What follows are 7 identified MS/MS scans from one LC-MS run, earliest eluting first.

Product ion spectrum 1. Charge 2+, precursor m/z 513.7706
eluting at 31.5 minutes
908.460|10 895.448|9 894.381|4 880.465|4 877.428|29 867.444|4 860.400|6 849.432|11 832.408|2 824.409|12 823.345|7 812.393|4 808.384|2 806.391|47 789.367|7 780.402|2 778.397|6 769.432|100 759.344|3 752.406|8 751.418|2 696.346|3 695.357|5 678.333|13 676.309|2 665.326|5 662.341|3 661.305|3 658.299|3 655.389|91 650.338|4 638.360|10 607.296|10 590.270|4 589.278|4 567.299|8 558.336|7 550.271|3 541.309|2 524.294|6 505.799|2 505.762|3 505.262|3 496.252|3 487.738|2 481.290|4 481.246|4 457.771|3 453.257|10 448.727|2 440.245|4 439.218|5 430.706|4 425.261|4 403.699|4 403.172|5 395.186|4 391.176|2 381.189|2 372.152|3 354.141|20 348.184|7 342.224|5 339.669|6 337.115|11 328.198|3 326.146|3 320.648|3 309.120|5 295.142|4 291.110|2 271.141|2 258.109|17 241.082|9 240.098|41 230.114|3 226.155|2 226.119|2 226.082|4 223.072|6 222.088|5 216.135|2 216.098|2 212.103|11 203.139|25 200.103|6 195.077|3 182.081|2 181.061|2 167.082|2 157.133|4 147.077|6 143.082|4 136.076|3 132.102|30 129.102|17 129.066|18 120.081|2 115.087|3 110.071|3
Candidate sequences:
1) EQNPRAQAL (0.99)
Share of listed intensity explained: 64%
What each peak is: 769.432 y7, 655.389 y6, 806.391 b7-H2O, 240.098 b2-H2O, 132.102 y1, 877.428 b8-H2O, 203.139 y2, 354.141 b3-H2O, 258.109 b2, 678.333 b6-H2O, 824.409 b7, 212.103 int(NP), 638.360 y6-NH3, 453.257 int(PRAQ), 607.296 b5-H2O, 241.082 b2-NH3, 752.406 y7-NH3, 558.336 y5, 524.294 int(PRAQA), 339.669 b6-H2O 2+, 200.103 int(AQ), 439.218 b8-H2O 2+, 880.465 y8-NH3, 403.699 b7-H2O 2+, 505.762 prec-NH3 2+ iso1, 372.152 b3, 505.262 prec-NH3 2+, 696.346 b6, 328.198 y6 2+, 230.114 a2, 271.141 int(AQA), 541.309 y5-NH3

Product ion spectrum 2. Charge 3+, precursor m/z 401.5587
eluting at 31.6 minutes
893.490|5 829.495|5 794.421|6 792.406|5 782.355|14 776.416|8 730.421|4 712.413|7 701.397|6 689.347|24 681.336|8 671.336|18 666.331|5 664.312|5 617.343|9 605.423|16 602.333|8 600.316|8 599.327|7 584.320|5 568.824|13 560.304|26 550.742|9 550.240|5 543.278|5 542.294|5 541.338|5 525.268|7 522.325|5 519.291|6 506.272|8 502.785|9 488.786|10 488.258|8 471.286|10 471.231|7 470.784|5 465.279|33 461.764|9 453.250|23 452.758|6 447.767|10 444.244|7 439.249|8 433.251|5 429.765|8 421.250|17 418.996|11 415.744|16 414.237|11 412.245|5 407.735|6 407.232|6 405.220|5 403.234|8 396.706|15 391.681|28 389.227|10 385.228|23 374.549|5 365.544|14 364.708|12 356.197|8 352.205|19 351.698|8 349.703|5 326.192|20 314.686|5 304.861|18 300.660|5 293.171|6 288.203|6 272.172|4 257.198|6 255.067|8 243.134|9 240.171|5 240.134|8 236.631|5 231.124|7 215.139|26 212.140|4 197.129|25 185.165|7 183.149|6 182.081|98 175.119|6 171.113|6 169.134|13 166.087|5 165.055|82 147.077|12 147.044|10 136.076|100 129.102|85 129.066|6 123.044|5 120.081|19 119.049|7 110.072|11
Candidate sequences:
1) KKYNM[Oxidation]KLVY (0.99)
Share of listed intensity explained: 31%
What each peak is: 136.076 immonium Y, 182.081 y1, 129.102 b2 2+, 453.250 b7-NH3 2+, 396.706 b6-NH3 2+, 502.785 b8-NH3 2+, 461.764 b7 2+, 617.343 b5-CH4SO, 681.336 b5, 403.234 b3-NH3, 452.758 b7-H2O 2+, 257.198 b2, 405.220 b6 2+, 522.325 y4, 664.312 b5-NH3, 792.406 b6-NH3, 240.171 b2-NH3

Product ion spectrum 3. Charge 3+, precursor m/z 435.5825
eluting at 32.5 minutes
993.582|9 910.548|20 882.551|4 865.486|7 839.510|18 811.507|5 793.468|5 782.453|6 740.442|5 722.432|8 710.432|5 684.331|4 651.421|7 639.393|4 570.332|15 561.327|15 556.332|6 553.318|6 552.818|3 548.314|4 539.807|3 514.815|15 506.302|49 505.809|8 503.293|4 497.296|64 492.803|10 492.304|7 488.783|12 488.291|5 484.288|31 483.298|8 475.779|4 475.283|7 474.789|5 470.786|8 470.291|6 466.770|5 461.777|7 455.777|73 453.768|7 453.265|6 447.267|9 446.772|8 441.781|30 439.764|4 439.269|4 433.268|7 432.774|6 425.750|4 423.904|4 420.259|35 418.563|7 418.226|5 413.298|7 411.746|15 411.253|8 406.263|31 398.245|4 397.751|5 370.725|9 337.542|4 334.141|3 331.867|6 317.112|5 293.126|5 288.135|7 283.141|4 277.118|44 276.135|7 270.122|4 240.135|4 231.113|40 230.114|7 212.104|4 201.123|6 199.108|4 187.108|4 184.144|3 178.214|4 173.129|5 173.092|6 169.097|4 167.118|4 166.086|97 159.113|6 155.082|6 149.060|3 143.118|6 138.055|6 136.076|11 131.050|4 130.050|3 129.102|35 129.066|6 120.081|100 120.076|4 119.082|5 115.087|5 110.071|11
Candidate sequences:
1) KKRPETVATQF (0.99)
Share of listed intensity explained: 58%
What each peak is: 120.081 immonium F, 166.086 y1, 455.777 b8 2+, 497.296 b9-H2O 2+, 506.302 b9 2+, 277.118 y2-NH3, 420.259 b7 2+, 129.102 b2 2+, 910.548 b8, 839.510 b7, 561.327 b10-H2O 2+, 570.332 b10 2+, 411.746 b7-NH3 2+, 447.267 b8-NH3 2+, 370.725 b6 2+, 993.582 b9-H2O, 411.253 b7-H2O 2+, 446.772 b8-H2O 2+, 722.432 b6-H2O, 276.135 y2-H2O, 413.298 b3, 230.114 int(TQ), 201.123 int(TV), 155.082 int(AT-H2O), 173.092 int(AT), 173.129 int(TV-CO), 740.442 b6, 639.393 b5, 882.551 a8, 212.104 int(TQ-H2O)

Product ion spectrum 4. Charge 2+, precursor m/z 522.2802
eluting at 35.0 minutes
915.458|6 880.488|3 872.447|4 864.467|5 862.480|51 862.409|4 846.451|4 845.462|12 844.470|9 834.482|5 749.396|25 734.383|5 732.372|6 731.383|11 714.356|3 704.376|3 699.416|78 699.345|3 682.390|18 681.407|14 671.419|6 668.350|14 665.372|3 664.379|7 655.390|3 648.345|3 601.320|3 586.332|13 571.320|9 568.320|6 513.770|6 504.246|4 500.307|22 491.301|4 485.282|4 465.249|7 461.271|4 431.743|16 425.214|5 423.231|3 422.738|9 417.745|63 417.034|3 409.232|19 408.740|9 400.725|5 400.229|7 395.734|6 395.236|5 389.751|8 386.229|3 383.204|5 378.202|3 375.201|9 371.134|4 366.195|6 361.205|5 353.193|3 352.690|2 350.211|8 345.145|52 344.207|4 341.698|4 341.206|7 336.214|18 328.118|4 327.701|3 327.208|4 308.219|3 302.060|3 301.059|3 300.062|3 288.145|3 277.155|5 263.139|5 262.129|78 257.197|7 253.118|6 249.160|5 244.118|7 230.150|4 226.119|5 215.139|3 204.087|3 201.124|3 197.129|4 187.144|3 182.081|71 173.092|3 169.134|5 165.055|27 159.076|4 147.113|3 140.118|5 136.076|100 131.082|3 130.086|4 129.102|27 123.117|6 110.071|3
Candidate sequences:
1) KKNGGTLYY (0.99)
Share of listed intensity explained: 48%
What each peak is: 136.076 immonium Y, 699.416 b7, 182.081 y1, 345.145 y2, 862.480 b8, 682.390 b7-NH3, 431.743 b8 2+, 681.407 b7-H2O, 586.332 b6, 422.738 b8-H2O 2+, 844.470 b8-H2O, 350.211 b7 2+, 257.197 b2, 341.206 b7-H2O 2+, 671.419 a7, 915.458 y8, 513.770 prec-NH3 2+, 568.320 b6-H2O, 277.155 int(LY), 834.482 a8, 249.160 int(LY-CO), 485.282 b5, 341.698 b7-NH3 2+, 159.076 int(GT), 197.129 int(TL-H2O), 215.139 int(TL), 187.144 int(TL-CO), 423.231 b8-NH3 2+, 378.202 int(TLY), 131.082 int(GT-CO)

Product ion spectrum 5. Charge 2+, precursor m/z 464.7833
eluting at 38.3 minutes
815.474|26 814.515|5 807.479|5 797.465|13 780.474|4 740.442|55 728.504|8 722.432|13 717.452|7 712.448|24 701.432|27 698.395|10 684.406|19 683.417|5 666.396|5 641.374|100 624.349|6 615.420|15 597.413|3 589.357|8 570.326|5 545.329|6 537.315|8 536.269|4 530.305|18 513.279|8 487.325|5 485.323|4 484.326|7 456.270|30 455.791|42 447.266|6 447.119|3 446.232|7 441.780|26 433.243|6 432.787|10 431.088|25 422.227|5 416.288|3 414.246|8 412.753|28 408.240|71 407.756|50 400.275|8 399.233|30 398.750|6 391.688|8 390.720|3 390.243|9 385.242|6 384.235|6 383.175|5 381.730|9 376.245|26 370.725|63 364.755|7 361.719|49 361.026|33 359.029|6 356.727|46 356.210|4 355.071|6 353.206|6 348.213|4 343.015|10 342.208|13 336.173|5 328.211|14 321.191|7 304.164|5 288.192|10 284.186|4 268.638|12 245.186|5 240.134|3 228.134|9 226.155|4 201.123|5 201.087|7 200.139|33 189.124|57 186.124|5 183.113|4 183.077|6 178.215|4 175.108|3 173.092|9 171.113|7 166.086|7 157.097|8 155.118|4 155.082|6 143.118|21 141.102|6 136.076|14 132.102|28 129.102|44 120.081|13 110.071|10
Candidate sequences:
1) NIREKVGL (0.99)
Share of listed intensity explained: 46%
What each peak is: 641.374 b5, 370.725 b6 2+, 189.124 y2, 740.442 b6, 361.719 b6-H2O 2+, 129.102 int(VG-CO), 200.139 a2, 456.270 prec-NH3 2+, 399.233 b7 2+, 132.102 y1, 701.432 y6, 712.448 a6, 684.406 y6-NH3, 797.465 b7, 722.432 b6-H2O, 288.192 y3, 228.134 b2, 414.246 int(REK), 513.279 b4, 157.097 int(VG), 321.191 b5 2+, 171.113 y2-H2O, 384.235 b3, 624.349 b5-NH3, 545.329 y5, 814.515 y7, 683.417 y6-H2O, 390.720 b7-NH3 2+, 416.288 y4

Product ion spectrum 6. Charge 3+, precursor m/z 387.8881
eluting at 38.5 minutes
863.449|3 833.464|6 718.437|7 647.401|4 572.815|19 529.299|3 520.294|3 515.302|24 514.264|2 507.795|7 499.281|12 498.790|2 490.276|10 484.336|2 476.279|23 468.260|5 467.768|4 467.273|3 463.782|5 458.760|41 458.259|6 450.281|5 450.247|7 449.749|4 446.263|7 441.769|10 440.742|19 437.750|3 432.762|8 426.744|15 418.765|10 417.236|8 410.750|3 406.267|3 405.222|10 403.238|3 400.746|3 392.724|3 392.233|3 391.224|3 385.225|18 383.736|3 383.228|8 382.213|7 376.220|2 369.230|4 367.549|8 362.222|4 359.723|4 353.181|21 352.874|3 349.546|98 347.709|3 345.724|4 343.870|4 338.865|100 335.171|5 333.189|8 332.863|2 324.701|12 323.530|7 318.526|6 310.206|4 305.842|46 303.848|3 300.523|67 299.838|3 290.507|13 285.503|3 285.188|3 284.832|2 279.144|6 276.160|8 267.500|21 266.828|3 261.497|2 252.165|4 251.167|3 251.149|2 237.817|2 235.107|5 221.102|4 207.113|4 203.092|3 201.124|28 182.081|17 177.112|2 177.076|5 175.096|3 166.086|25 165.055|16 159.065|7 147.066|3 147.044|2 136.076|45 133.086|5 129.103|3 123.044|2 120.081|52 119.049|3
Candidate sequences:
1) DIRERRAVF (0.95)
Share of listed intensity explained: 31%
What each peak is: 349.546 y8 3+, 120.081 immonium F, 458.760 y7-NH3 2+, 201.124 a2, 166.086 y1, 515.302 y8-NH3 2+, 440.742 b7-NH3 2+, 324.701 y5 2+, 490.276 b8-NH3 2+, 405.222 b6-NH3 2+, 382.213 prec-NH3 3+, 467.273 y7 2+, 498.790 b8 2+, 514.264 b4

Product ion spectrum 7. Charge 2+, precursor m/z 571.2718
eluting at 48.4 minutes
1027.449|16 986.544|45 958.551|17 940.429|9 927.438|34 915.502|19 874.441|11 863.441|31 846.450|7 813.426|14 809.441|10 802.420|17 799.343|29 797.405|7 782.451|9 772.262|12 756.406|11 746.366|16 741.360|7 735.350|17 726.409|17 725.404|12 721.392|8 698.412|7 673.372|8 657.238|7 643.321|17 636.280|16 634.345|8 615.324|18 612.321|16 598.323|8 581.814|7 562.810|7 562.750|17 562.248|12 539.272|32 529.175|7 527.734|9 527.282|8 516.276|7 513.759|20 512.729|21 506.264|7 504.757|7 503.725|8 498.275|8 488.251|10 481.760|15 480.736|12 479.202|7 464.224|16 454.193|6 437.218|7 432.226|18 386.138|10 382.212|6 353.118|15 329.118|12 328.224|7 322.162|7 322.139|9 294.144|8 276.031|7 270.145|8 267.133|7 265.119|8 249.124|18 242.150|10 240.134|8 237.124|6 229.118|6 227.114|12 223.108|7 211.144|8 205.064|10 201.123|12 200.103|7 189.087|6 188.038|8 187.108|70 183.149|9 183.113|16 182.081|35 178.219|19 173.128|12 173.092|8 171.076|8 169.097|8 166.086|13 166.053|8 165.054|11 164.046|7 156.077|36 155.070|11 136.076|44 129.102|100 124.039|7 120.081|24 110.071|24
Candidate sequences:
1) DVKYHLGM[Oxidation]Y (0.99)
Share of listed intensity explained: 37%
What each peak is: 187.108 a2, 136.076 immonium Y, 182.081 y1, 927.438 y7, 539.272 prec-CH4SO 2+, 863.441 y7-CH4SO, 799.343 y6, 110.071 immonium H, 513.759 y8 2+, 432.226 y7-CH4SO 2+, 615.324 a5, 735.350 y6-CH4SO, 643.321 b5, 464.224 y7 2+, 636.280 y5, 481.760 y8-CH4SO 2+, 813.426 b7, 329.118 y2, 480.736 b8 2+, 756.406 b6, 488.251 b4-H2O, 386.138 y3, 322.139 y3-CH4SO, 265.119 y2-CH4SO, 322.162 b5 2+, 506.264 b4

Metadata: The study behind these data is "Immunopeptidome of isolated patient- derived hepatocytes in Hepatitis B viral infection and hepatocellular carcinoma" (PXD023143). Species: Homo sapiens. Sample conditions: extract: HLA-I bound peptides (immunoprecipitation). Proteolytic digestion was not part of the sample preparation. The instrument was Orbitrap Fusion Lumos, and the fragmentation method was HCD.